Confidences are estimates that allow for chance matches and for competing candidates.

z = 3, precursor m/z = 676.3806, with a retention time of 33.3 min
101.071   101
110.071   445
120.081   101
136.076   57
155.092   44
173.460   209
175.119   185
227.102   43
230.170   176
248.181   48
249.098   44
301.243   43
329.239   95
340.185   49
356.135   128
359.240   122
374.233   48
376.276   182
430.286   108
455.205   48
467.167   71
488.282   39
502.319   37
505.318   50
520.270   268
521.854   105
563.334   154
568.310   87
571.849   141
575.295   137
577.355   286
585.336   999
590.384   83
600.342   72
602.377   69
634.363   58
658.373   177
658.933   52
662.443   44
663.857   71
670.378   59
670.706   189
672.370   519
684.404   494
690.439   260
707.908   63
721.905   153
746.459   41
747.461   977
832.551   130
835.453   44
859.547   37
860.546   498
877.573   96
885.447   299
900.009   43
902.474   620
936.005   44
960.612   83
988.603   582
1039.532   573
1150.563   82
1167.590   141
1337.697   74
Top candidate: (tmt)-VTFLGLQHW(diox)VPELAR
Confidence in the match: very likely, 90%
Alternative assignments: none found
Modified residues: a TMT 6/10/11-plex tag on the N-terminus and dioxidation on W9
Calculated monoisotopic mass: 2026.1203 Da
Mass error: -0.2 ppm
Share of listed intensity explained: 83%
Cleavages seen: 13 of 14
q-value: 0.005
Protein: Lactadherin (MFGE8, Q08431)
Position in protein: 93-107
Residues whose order the peaks leave open: L13-A14
Peaks accounted for: {"Q immonium": 101.071, "H immonium": 110.071, "F immonium": 120.081, "y1": 175.119, "int. PE": 227.102, "tag ion": 230.170, "a1": 301.243, "b1": 329.239, "int. PEL": 340.185, "int. HW(diox)": 356.135, "y3": 359.240, "b2": 430.286, "int. HW(diox)V": 455.205, "y4": 488.282, "y8^2+": 520.270, "b8^2+": 563.334, "y5-NH3": 568.310, "y9-H2O^2+": 575.295, "b3": 577.355, "y5": 585.336, "a4": 662.443, "b9-NH3^2+": 663.857, "precursor-H2O^3+": 670.378, "precursor-NH3^3+": 670.706, "b9^2+": 672.370, "y6": 684.404, "b4": 690.439, "b10^2+": 721.905, "b5": 747.461, "a6": 832.551, "b6": 860.546, "y7-NH3": 885.447, "y7": 902.474, "a7": 960.612, "b7": 988.603, "y8": 1039.532, "y9-NH3": 1150.563, "y9": 1167.590, "y11": 1337.697}

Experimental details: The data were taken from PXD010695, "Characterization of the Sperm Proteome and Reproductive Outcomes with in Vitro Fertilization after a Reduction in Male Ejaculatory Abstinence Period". The sample under study is from Homo sapiens. Sample details: material: sperm from semen; clinical group: normal. Proteins were subjected to digestion with trypsin. The spectra come from Orbitrap Fusion, and fragmentation was by HCD.